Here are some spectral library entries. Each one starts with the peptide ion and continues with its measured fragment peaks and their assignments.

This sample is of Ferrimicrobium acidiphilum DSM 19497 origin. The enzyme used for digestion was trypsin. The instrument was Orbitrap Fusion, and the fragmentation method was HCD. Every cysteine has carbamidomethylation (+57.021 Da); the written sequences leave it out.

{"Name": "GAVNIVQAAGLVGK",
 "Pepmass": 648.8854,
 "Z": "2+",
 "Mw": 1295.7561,
 "x": [117.487, 126.805, 133.663, 165.976, 173.408, 183.113, 185.128, 200.138, 204.135, 214.119, 215.971, 228.135, 246.800, 303.202, 342.179, 410.244, 412.257, 427.271, 438.240, 455.261, 473.310, 498.771, 544.348, 615.384, 726.418, 743.442, 744.457, 842.510, 955.596, 1069.639],
 "int": [5, 4, 4, 6, 18, 9, 6, 10, 12, 17, 6, 20, 8, 17, 14, 14, 9, 10, 21, 11, 16, 9, 18, 27, 20, 32, 11, 100, 19, 38],
 "label": ["", "", "", "", "", "", "", "a3", "y2", "int. VN", "", "b3", "", "y3", "b4", "", "int. IVQA", "", "b5-NH3", "b5", "y5", "", "y6", "y7", "y8-NH3", "y8", "", "y9", "y10", "y11"]}
Chance of being right: 0.99